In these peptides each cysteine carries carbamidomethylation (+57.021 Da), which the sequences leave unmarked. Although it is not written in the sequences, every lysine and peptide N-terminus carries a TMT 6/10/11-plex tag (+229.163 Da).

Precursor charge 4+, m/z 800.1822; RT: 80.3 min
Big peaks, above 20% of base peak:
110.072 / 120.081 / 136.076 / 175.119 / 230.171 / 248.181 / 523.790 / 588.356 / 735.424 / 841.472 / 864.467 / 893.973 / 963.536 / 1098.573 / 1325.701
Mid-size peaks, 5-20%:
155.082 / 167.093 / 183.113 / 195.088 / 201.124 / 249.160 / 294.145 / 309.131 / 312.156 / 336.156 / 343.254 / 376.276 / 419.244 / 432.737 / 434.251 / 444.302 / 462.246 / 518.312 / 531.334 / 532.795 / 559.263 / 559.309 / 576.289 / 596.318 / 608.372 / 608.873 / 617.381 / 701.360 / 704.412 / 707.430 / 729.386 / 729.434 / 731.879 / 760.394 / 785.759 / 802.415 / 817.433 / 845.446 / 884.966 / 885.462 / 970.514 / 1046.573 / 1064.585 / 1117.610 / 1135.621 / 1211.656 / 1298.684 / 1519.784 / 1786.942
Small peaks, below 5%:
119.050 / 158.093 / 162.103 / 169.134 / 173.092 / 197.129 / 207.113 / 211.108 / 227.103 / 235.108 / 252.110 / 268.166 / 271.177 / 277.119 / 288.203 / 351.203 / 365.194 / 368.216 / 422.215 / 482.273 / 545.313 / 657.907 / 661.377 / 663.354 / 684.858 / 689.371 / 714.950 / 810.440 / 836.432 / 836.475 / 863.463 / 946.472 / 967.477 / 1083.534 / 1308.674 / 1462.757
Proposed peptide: LTSGFEVTAYIPGIGHNLQEHSVVMIR
Match probability: 0.99
Modifications: only the fixed ones; Calculated monoisotopic mass: 3196.6906 Da; Intensity explained: 75%; Bond coverage: 25 of 26; Order taken from the database: G13-I14
Explained peaks: imm(H) = 110.072, imm(F) = 120.081, imm(Y) = 136.076, internal-PG = 155.082, y1-NH3 = 158.093, internal-GH-CO = 167.093, internal-TA = 173.092, y1 = 175.119, internal-VT-H2O = 183.113, internal-GH = 195.088, internal-VT = 201.124, internal-AY-CO = 207.113, cleaved tag = 230.171, internal-AY = 235.108, internal-HN = 252.110, internal-IPG = 268.166, y2-NH3 = 271.177, internal-FE = 277.119, y2 = 288.203, internal-GHN = 309.131, internal-TAY = 336.156, b1 = 343.254, internal-HNL = 365.194, y3 = 419.244, internal-IGHN = 422.215, b2 = 444.302, internal-PGIGH = 462.246, y4 = 518.312, b3 = 531.334, internal-PGIGHN = 576.289, b4 = 588.356, y16+++ = 596.318, y5 = 617.381, y11++ = 663.354, y6 = 704.412, a5 = 707.430, y12++ = 731.879, b5 = 735.424, y13++ = 760.394, a6 = 836.475, y7 = 841.472, y15++ = 845.446, b6 = 864.467, y16-H2O++ = 884.966, y16-NH3++ = 885.462, y16++ = 893.973, b7 = 963.536, y8 = 970.514, b8-H2O = 1046.573, b8 = 1064.585, y9 = 1098.573, b9-H2O = 1117.610, b9 = 1135.621, y10 = 1211.656, b10 = 1298.684, y11-NH3 = 1308.674, y11 = 1325.701, y12 = 1462.757, y13 = 1519.784, y16 = 1786.942

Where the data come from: Sample origin: Synechococcus elongatus PCC 7942 = FACHB-805. Conditions of this sample: strain: PCC 7942; method: TMT labelling, nanoLC-MS/MS Q Exactive HF-X, HCD DDA; mixed conditions: uninduced, 2 h induced, 4 h induced degron system (3 replicates each). Digestion was done with trypsin.